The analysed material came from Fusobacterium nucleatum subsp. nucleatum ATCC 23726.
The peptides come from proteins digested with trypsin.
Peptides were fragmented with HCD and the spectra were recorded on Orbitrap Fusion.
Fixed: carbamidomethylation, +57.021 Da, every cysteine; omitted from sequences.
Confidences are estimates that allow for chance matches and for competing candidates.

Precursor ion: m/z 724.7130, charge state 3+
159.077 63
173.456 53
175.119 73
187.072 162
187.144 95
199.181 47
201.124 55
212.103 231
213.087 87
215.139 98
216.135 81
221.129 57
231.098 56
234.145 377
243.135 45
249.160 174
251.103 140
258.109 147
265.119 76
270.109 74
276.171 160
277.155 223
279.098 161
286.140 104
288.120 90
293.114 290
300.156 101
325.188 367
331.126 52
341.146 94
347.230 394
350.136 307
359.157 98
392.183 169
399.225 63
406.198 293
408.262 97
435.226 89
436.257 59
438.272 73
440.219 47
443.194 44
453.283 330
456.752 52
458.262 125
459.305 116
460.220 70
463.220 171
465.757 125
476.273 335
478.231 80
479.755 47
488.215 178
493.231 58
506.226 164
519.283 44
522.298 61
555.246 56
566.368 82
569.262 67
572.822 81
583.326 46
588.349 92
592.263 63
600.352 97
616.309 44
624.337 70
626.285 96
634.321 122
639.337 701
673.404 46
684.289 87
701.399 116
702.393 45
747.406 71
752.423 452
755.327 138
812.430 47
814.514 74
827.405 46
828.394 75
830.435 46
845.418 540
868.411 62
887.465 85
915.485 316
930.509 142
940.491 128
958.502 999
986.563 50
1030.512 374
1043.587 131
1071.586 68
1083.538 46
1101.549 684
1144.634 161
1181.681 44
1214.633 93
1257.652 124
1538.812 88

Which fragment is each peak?
958.502 b9+ | 639.337 y5+ | 1101.549 y9+ | 845.418 b8+ | 752.423 y6+ | 347.230 y3+ | 234.145 y2+ | 1030.512 y8+ | 325.188 int. PNL | 476.273 y4+ | 453.283 int. KPNL | 915.485 y7+ | 350.136 int. ADY | 406.198 int. LYE | 293.114 int. YE | 212.103 int. PN | 277.155 int. YL | 488.215 b5-H2O+ | 249.160 int. YL-CO | 463.220 int. IADY | 392.183 int. DYL | 506.226 b5+ | 187.072 int. GE | 279.098 int. DY | 276.171 int. FK | 258.109 b3+ | 930.509 a9+ | 251.103 int. DY-CO | 1043.587 a10+ | 940.491 b9-H2O+ | 458.262 y4-H2O+ | 1257.652 b12+ | 634.321 b6+ | 300.156 int. IAD | 215.139 int. EL-CO | 359.157 b4+ | 341.146 b4-H2O+ | 1214.633 y10+ | 288.120 int. GET | 1538.812 y13+ | 213.087 int. ET-H2O | 216.135 y2-H2O+ | 478.231 a5+ | 265.119 int. YE-CO | 828.394 b8-NH3+ | 270.109 int. GET-H2O | 438.272 int. PNLI | 624.337 int. PNLIAD | 1071.586 b10+ | 569.262 int. YLYE | 159.077 int. GE-CO | 493.231 int. YELS | 555.246 int. DYLY | 231.098 int. ET | 201.124 int. LS | 440.219 int. YLY | 479.755 b9++ | 827.405 b8-H2O+ | 1083.538 y9-H2O+ | 243.135 int. EL | 519.283 int. LYEL | 616.309 b6-H2O+

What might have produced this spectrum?
AGETFKPNLIADYLYELSK
ID confidence: 0.99

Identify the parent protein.
Arginine--tRNA ligase (argS, Q8RG14), residues 503 to 521.